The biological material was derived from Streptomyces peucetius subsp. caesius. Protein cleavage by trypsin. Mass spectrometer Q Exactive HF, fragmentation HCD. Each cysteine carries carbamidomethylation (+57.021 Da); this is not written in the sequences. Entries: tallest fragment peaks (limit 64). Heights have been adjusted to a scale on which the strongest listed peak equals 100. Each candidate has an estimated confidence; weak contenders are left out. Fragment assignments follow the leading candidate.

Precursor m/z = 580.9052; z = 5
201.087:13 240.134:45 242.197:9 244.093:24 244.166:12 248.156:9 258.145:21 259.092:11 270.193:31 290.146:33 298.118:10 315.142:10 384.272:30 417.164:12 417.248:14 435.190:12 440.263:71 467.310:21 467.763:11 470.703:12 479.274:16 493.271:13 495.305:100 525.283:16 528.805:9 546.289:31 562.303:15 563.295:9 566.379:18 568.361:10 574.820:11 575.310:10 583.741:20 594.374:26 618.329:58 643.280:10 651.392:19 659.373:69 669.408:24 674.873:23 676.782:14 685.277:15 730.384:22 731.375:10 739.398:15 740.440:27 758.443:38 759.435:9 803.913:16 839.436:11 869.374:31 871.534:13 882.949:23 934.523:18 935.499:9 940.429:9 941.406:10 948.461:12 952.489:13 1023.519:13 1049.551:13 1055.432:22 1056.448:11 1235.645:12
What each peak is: 440.26 y4, 568.36 y5, 669.41 y6, 740.44 y7, 934.52 y9, 467.76 y9 2+, 1049.55 y10, 525.28 y10 2+, 574.82 y11 2+, 1235.65 y12, 618.33 y12 2+, 674.87 y13 2+, 739.40 y14 2+, 493.27 y14 3+, 803.91 y15 2+, 839.44 y16 2+, 882.95 y17 2+, 270.19 b2, 495.31 b4, 248.16 b4 2+, 594.37 b5, 651.39 b6, 952.49 b9, 1023.52 b10, 730.38 y14-H2O 2+, 242.20 a2, 467.31 a4, 566.38 a5, 201.09 internal-AE, 244.09 internal-GEG, 259.09 internal-EE, 417.16 internal-SAEE
Peptide call: RLPQVGEGDALSAEEISVDGHATKPPAR
Confidence: 99%
Alternatives: none
Formula: C123H202N38O43 | Calculated monoisotopic mass: 2899.4788 Da | Precursor mass error: +3.7 ppm | Matched intensity: 55% | Bond coverage: 19 of 27 | Order not shown by the fragments: R1-L2, P3-Q4, E7-D9, G20-H21, P25-R28